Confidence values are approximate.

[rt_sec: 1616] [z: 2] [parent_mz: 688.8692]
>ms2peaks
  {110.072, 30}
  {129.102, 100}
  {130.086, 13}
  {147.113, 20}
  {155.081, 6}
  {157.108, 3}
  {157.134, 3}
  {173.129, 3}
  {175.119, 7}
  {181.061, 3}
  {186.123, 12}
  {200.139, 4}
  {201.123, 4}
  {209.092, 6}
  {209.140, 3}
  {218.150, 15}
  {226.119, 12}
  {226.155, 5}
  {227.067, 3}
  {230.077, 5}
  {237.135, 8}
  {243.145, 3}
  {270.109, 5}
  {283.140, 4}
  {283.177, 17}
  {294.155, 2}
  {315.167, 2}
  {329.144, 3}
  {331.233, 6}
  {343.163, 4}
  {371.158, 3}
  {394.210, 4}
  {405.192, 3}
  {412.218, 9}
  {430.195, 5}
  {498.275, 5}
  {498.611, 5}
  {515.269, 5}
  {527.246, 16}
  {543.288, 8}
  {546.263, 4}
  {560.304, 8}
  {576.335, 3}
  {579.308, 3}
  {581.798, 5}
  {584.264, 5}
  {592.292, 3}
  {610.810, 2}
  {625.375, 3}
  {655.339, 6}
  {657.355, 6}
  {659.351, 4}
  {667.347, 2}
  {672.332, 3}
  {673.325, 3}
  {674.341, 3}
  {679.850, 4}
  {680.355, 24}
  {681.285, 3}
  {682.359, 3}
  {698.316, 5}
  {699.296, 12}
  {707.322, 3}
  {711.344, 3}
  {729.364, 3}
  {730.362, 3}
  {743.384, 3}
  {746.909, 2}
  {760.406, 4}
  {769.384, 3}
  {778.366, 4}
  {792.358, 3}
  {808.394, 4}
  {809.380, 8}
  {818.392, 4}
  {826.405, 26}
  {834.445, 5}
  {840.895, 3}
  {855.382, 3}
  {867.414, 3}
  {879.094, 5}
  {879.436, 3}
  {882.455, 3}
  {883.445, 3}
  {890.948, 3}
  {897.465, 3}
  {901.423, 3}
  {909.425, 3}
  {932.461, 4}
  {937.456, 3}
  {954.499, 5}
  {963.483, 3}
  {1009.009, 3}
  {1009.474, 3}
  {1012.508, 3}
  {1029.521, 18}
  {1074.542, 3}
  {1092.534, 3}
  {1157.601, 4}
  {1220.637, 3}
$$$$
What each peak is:
y1 +R 175.119
y7 834.445
y8 +E 963.483
y9 +E 1092.534
y10 +K 1220.637
y10^2+ 610.810
b4 543.288
b9 1074.542
y1-H2O 157.108
prec-H2O^2+ 679.850
prec-NH3^2+ 680.355
Putative peptide: RKEEPSSIFQR [90%]
Formula: C59H97N19O19; Calculated mass: 1375.7208 Da; Error: +2.2 ppm; Explained intensity: 10%; Bonds covered: 6 of 10; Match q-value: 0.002; Source protein: Mediator of RNA polymerase II transcription subunit 6 (Med6, Q921D4); Species: Mus musculus; Precursor neutral mass: 1375.724 Da

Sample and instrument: Material from Mus musculus was analysed. Conditions of this sample: strain: NRAS-mutated mouse melanoma cells; material: cultured melanoma cells; medium: HAM F-12 with 10% fetal bovine serum; extract: anti-ARAF immunoprecipitation, on-bead tryptic digest. Protease: trypsin. Instrument and fragmentation method: Q Exactive HF-X, HCD.